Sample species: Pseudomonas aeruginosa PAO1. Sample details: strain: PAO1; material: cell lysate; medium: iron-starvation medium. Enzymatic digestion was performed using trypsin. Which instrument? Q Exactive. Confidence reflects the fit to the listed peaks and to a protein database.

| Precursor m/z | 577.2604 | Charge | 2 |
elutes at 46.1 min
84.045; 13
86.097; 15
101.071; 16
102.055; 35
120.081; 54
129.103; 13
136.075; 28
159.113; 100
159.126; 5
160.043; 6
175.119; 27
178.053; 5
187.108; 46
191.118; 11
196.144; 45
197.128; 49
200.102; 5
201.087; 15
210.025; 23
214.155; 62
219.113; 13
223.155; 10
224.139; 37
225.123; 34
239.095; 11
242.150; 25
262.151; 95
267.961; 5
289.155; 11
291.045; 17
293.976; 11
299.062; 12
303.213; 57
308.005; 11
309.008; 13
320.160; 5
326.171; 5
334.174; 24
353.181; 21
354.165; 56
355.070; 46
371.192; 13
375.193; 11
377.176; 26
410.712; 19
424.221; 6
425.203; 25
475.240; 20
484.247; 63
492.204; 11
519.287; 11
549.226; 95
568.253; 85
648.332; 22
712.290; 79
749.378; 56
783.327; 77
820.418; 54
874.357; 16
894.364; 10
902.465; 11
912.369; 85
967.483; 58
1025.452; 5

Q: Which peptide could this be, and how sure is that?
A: QLEAYGDDSR
Certainty: 0.99

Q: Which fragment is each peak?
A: [(262.151, "y2"), (549.226, "y5"), (568.253, "parent-H2O 2+"), (912.369, "y8"), (712.290, "y6"), (783.327, "y7"), (214.155, "a2"), (354.165, "b3-NH3"), (224.139, "b2-H2O"), (102.055, "Imm-E"), (225.123, "b2-NH3"), (136.075, "Imm-Y"), (175.119, "y1"), (377.176, "y3"), (425.203, "b4-NH3"), (242.150, "b2"), (353.181, "b3-H2O"), (101.071, "a1"), (874.357, "b8-H2O"), (201.087, "int(EA)"), (86.097, "Imm-L/I"), (371.192, "b3"), (84.045, "Imm-E-H2O"), (492.204, "y4"), (894.364, "y8-H2O"), (424.221, "b4-H2O"), (1025.452, "y9")]
Further peaks fit a co-eluting peptide: SVFATETDKR [z=2] - b2 187.108, y2 303.213, b3 334.174, y4 519.287, y5 648.332, y6 749.378, y7 820.418, y8 967.483